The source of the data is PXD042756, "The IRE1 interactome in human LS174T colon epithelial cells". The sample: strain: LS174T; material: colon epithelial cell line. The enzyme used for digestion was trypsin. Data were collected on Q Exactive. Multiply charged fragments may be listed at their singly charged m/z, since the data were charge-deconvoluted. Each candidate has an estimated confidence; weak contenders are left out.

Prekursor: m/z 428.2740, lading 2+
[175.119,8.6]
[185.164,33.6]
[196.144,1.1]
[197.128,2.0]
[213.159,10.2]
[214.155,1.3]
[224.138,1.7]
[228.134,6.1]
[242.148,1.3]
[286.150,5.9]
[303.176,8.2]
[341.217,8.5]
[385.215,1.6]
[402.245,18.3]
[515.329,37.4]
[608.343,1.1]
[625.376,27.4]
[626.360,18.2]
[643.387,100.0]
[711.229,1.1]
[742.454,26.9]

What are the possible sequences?
IVQLVQR [0.99]

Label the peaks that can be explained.
175.119 is y1; 185.164 is a2; 213.159 is b2; 214.155 is internal-QL-CO; 228.134 is internal-VQ; 242.148 is internal-QL; 286.150 is y2-NH3; 303.176 is y2; 341.217 is b3; 385.215 is y3-NH3; 402.245 is y3; 515.329 is y4; 626.360 is y5-NH3; 643.387 is y5; 742.454 is y6

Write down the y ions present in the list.
y1, y2, y3, y4, y5 and y6.

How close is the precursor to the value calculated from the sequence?
Expected m/z 428.2742; deviation -0.4 ppm.

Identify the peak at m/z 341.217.
m/z 341.217 is due to b3, that is, the first 3 residues (IVQ), charge 1+.